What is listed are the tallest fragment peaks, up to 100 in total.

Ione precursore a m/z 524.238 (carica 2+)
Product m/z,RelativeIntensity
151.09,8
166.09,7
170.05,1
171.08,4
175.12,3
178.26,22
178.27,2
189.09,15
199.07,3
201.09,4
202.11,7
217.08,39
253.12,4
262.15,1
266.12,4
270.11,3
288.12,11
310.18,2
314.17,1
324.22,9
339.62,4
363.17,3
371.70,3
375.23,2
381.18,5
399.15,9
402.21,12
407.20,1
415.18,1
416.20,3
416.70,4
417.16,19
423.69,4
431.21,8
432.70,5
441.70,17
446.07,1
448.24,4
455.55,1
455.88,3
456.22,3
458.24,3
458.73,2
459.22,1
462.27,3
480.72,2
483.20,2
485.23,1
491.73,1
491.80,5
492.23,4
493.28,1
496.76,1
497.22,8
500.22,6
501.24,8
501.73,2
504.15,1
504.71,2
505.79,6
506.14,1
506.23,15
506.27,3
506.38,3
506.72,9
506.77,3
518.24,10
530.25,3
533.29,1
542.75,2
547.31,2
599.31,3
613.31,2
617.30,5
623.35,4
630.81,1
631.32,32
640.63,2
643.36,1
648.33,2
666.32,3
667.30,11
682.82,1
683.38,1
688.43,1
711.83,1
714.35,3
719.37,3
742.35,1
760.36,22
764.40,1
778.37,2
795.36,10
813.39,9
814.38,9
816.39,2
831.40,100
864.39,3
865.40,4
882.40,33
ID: SEAEIHQSF
Posterior probability: 0.99
Mods: none | Elemental formula: C45H66N12O17 | Monoisotopic mass: 1046.4669 Da | Matched intensity: 63% | Bond coverage: 8 of 8 | From protein: Alpha-1-antichymotrypsin (SERPINA3, P01011) | Location: 111-119 | Residues the ladder does not order: none
Fragment assignments:
mz,ion
166.09,y1
253.12,y2
381.18,y3
518.24,y4
631.32,y5
760.36,y6
831.40,y7
416.20,y7++
480.72,y8++
217.08,b2
288.12,b3
417.16,b4
530.25,b5
667.30,b6
795.36,b7
882.40,b8
441.70,b8++
363.17,y3-H2O
500.22,y4-H2O
613.31,y5-H2O
742.35,y6-H2O
813.39,y7-H2O
814.38,y7-NH3
407.20,y7-H2O++
199.07,b2-H2O
270.11,b3-H2O
399.15,b4-H2O
864.39,b8-H2O
432.70,b8-H2O++
189.09,a2
201.09,int EA
266.12,int HQ
314.17,int AEI

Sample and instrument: The biological source of the sample is Homo sapiens. A protease was not used on the sample before the peptides were measured. The measurements used Orbitrap Fusion Lumos as the mass spectrometer and CID for fragmentation.